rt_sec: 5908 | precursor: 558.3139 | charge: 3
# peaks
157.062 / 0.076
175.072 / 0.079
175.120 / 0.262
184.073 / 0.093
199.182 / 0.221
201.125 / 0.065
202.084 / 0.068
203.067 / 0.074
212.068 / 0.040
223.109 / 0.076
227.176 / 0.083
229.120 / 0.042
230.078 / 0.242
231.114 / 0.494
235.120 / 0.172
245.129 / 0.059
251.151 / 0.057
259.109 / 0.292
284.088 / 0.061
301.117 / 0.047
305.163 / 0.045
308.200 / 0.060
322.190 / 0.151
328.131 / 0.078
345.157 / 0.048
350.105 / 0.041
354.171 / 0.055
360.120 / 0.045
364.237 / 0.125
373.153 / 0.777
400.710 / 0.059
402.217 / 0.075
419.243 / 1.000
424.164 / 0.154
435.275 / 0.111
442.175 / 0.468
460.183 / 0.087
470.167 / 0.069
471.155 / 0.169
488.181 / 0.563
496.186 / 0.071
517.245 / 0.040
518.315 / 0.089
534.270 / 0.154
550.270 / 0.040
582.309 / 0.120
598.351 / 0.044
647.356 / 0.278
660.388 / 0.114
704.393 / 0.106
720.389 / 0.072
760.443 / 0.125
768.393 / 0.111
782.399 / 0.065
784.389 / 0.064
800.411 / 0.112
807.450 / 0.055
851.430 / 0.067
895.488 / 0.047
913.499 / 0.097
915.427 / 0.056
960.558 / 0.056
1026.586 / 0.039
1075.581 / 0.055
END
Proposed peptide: ILHPHN[Deamidated]SLLLDPFR
Estimated confidence: 99%
Modified residues: deamidation on N6; Molecular formula: C78H121N21O20; Theoretical neutral mass: 1671.9097 Da; Cleavages seen: 11 of 13; Species: Bombyx mori; Measured neutral mass: 1671.920 Da
Fragment matches: 419.243 = y_3+, 647.356 = y_5+, 175.120 = y_1+, 199.182 = a_2+, 534.270 = y_4+, 322.190 = y_2+, 760.443 = y_6+, 364.237 = b_3+, 800.411 = b_7+, 913.499 = b_8+, 227.176 = b_2+, 402.217 = y_3-NH3+, 782.399 = b_7-H2O+, 400.710 = b_7++, 960.558 = y_8+, 1075.581 = y_9+, 895.488 = b_8-H2O+, 305.163 = y_2-NH3+, 598.351 = b_5+, 550.270 = int. PHN[Deamidated]SL, 517.245 = y_4-NH3+, 1026.586 = b_9+

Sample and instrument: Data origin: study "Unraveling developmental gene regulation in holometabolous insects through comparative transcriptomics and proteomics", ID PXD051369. Organism(s): Bombyx mori. Sample details: material: whole animal; time: egg, freshly laid (white); stage: egg. For digestion, trypsin was used. Which instrument and fragmentation? Orbitrap Exploris 480 and HCD.